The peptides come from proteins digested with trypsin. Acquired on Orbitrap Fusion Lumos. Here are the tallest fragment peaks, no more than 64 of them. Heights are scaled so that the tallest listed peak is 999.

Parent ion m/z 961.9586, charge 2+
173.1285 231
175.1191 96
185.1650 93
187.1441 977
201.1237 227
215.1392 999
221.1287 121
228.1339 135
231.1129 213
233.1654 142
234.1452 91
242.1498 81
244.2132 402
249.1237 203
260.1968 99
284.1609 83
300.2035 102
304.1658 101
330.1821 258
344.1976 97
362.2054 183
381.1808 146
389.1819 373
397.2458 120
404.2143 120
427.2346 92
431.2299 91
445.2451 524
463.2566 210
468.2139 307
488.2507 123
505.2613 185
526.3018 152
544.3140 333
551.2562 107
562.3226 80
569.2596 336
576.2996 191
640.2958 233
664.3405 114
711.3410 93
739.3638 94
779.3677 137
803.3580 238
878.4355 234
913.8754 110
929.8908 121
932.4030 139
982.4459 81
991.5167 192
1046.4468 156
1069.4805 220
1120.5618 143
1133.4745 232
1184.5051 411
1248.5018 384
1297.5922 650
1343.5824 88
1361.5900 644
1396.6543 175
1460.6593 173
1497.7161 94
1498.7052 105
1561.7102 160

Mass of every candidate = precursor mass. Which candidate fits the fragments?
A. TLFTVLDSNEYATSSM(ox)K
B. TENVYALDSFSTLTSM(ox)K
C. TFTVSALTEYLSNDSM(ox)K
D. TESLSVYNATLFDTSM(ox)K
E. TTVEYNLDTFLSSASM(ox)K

Option A, TLFTVLDSNEYATSSM(ox)K. Count of matched b and y ions: 18 for A, 1 for B, 2 for C, 1 for D and 2 for E.

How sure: very high, 99%
Ion assignments: 215.14 is b2, 187.14 is a2, 1297.59 is y12-CH4SO, 1361.59 is y12, 445.25 is b4-H2O, 1184.51 is y11-CH4SO, 1248.50 is y11, 569.26 is y5, 544.31 is b5-H2O, 468.21 is y4, 803.36 is y7, 640.30 is y6, 1133.47 is y10, 173.13 is internal TV-CO, 201.12 is internal TV, 1069.48 is y10-CH4SO, 231.11 is internal FT-H2O, 463.26 is b4, 249.12 is internal FT, 991.52 is b9, 576.30 is y6-CH4SO, 505.26 is y5-CH4SO, 362.21 is b3, 1396.65 is y13-CH4SO, 1460.66 is y13, 1561.71 is y14, 1046.45 is y9, 381.18 is y3, 1120.56 is b10, 932.40 is y8, 221.13 is internal FT-CO, 404.21 is y4-CH4SO, 551.26 is y5-H2O, 344.20 is b3-H2O, 1497.72 is y14-CH4SO, 739.36 is y7-CH4SO, 1343.58 is y12-H2O, 982.45 is y9-CH4SO, 562.32 is b5